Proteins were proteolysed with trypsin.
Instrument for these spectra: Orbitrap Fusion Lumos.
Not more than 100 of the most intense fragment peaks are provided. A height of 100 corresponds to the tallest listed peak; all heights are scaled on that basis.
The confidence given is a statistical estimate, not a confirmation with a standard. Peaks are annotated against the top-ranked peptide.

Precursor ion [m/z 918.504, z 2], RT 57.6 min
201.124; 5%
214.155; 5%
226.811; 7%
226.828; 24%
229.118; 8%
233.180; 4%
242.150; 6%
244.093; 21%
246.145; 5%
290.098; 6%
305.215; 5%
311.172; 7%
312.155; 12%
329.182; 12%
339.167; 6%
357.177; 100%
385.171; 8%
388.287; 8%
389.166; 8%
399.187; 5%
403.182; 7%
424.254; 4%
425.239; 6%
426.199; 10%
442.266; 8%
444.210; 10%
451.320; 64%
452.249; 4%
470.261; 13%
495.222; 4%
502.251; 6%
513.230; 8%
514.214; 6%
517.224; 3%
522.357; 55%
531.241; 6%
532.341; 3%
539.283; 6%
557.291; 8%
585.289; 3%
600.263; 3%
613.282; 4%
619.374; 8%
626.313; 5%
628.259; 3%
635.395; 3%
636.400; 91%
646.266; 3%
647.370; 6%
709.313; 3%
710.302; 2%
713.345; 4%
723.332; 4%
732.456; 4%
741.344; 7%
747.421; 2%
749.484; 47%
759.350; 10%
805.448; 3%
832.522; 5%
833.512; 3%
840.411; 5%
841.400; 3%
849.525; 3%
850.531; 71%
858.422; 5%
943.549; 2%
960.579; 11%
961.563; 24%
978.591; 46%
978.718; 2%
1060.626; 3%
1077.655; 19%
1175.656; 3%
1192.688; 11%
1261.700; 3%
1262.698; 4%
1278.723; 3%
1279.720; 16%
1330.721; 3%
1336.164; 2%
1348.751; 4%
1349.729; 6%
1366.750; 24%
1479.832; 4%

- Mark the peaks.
  * 451.320 = y1
* 522.357 = y2
* 636.400 = y3
* 749.484 = y4
* 850.531 = y5
* 978.591 = y6
* 1077.655 = y7
* 1192.688 = y8
* 1279.720 = y9
* 1366.750 = y10
* 1479.832 = y11
* 229.118 = b2
* 357.177 = b3
* 470.261 = b4
* 557.291 = b5
* 759.350 = b7
* 858.422 = b8
* 619.374 = y3-NH3
* 732.456 = y4-NH3
* 832.522 = y5-H2O
* 833.512 = y5-NH3
* 960.579 = y6-H2O
* 961.563 = y6-NH3
* 1060.626 = y7-NH3
* 1175.656 = y8-NH3
* 1261.700 = y9-H2O
* 1262.698 = y9-NH3
* 1348.751 = y10-H2O
* 1349.729 = y10-NH3
* 339.167 = b3-H2O
* 452.249 = b4-H2O
* 539.283 = b5-H2O
* 626.313 = b6-H2O
* 741.344 = b7-H2O
* 840.411 = b8-H2O
* 841.400 = b8-NH3
* 201.124 = a2
* 329.182 = a3
* 442.266 = a4
* 214.155 = int QL-CO
* 242.150 = int QL
* 244.093 = int DQ
* 290.098 = int SSD
* 389.166 = int SSDV
* 403.182 = int LSSD
* 444.210 = int DQLS
* 305.215 = intact tag

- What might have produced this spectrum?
  IDQLSSDVQTLNAK[TMTpro]
Certainty: almost certain